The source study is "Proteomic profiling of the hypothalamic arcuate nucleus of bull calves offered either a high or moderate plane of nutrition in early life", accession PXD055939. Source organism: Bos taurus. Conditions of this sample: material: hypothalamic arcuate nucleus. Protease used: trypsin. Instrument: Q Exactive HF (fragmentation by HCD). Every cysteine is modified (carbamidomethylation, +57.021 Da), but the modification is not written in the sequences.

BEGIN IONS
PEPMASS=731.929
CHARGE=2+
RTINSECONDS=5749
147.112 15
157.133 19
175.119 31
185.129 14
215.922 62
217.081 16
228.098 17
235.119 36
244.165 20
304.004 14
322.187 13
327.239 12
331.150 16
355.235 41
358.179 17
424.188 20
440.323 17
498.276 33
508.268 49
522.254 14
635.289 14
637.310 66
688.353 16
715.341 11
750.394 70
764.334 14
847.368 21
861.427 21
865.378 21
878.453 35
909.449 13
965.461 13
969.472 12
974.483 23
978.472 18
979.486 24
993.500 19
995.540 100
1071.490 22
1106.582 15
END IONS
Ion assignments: 147.11 y1, 157.13 a2, 185.13 b2, 327.24 a4, 355.24 b4, 498.28 y9^2, 688.35 y6, 995.54 y9
Interpretation: AILGLPPLPEDSIK (high)
Cleavages seen: 5 of 13
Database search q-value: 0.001
Neutral mass: 1461.843 Da
Another precursor seems to contribute: HPNGTQETILLNHTFNETQIEWFR, 4+, precursor 732.11. Ions: 175.12 y1, 235.12 b2, 322.19 y2, 508.27 y3, 635.29 b6, 637.31 y4, 750.39 y5, 764.33 b7, 865.38 b8, 878.45 y6